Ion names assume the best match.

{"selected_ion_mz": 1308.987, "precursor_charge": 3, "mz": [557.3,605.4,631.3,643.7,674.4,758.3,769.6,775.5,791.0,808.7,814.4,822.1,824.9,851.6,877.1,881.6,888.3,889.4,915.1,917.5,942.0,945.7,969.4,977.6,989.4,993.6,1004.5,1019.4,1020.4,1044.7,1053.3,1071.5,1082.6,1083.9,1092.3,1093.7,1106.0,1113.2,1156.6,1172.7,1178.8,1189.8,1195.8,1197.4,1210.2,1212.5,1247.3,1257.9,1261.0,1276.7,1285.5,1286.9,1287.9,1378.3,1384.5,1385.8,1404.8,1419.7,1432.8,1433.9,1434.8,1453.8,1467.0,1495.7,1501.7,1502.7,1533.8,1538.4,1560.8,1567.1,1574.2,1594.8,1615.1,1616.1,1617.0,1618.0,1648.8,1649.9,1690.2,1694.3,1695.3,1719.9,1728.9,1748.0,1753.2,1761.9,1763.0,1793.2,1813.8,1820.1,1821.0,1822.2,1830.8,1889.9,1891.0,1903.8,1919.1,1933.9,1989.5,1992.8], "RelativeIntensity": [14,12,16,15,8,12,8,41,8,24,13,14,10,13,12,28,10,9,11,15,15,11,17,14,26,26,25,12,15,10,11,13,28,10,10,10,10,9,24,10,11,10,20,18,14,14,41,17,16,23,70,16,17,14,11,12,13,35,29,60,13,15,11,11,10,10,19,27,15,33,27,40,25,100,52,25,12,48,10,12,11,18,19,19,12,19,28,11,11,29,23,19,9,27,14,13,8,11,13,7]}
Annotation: 674.4 = y6+, 758.3 = b7+, 775.5 = y7+, 808.7 = y15++, 824.9 = b14++, 881.6 = b15++, 945.7 = b16++, 989.4 = b17++ or y9+, 1044.7 = b18-H2O++, 1172.7 = b10+, 1247.3 = y23++, 1285.5 = b11+, 1419.7 = y13+, 1432.8 = b12+, 1533.8 = b13+, 1567.1 = b28-H2O++, 1616.1 = y15+, 1617.0 = y15+ isotope, 1648.8 = b14+, 1761.9 = b15+, 1763.0 = y16+, 1820.1 = y17+, 1821.0 = y17+ isotope, 1889.9 = b16+ or b34++
Interpretation: IAELSEDDQK(carb)IFTDLQSEGFPVIETSTLTEEGVIK
Probability correct: 65%
Alternatives: (carb)-IAELSEDDQKIFTDLQSEGFPVIETSTLTEEGVIK (prob. 15%)
The doubt is over which residue is modified.
Protein's organism: Homo sapiens

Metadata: The study's record names Homo sapiens and Mus musculus. Conditions of this sample: method: CID, ion trap MS/MS peak list (MaxQuant). The protease used was trypsin. Fragments were measured at unit resolution, so match them within 0.5 m/z.